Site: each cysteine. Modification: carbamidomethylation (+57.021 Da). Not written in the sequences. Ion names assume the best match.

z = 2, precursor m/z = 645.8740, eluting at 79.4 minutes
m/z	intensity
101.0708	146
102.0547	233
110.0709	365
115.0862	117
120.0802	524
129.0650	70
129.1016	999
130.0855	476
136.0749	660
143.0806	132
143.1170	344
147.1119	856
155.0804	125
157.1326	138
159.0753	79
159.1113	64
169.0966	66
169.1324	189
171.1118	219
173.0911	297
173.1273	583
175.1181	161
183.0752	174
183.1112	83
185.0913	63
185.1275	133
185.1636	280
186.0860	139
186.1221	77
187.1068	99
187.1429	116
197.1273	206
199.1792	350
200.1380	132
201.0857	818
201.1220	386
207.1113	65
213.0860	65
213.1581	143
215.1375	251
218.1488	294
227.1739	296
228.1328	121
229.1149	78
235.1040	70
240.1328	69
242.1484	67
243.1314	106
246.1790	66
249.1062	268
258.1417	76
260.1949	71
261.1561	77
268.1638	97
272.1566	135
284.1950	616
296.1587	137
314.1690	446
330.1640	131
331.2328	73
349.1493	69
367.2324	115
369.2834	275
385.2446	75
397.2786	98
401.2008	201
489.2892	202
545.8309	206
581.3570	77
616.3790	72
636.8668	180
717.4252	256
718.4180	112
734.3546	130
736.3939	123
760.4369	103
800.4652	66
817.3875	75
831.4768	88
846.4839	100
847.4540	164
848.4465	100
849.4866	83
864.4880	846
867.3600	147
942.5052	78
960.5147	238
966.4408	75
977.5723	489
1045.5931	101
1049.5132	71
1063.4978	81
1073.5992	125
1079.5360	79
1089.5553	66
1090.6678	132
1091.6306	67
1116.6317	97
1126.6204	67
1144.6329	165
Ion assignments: 102.0547 a1+; 120.0802 Imm-F; 129.1016 y1-H2O+; 130.0855 y1-NH3+; 147.1119 y1+; 157.1326 internal AL-CO; 173.0911 a2+; 183.0752 b2-H2O+; 185.1275 internal AL; 199.1792 internal LL-CO; 200.1380 y2-H2O+; 201.0857 b2+; 201.1220 y2-NH3+; 215.1375 internal EL-CO; 218.1488 y2+; 227.1739 internal LL; 243.1314 internal EL; 296.1587 b3-H2O+; 314.1690 b3+; 331.2328 y3+; 489.2892 y8++; 545.8309 y9++; 581.3570 y10++; 616.3790 y5+; 636.8668 precursor-H2O++; 717.4252 y6+; 831.4768 b7+; 846.4839 y7-H2O+; 847.4540 y7-NH3+; 864.4880 y7+; 942.5052 b8-H2O+; 960.5147 b8+; 977.5723 y8+; 1045.5931 a9+; 1073.5992 b9+; 1090.6678 y9+; 1116.6317 a10+; 1126.6204 b10-H2O+; 1144.6329 b10+
Call: EALLFTRELAK
Est. probability: 99%
Elemental formula: C59H99N15O17 | Precursor mass error: -0.7 ppm | Intensity explained: 55% | Bonds covered: 10 of 10 | Neutral mass: 1289.733 Da | Order not shown by the fragments: none

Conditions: Peptides were generated by digestion with trypsin. Instrument: Q Exactive Plus, HCD.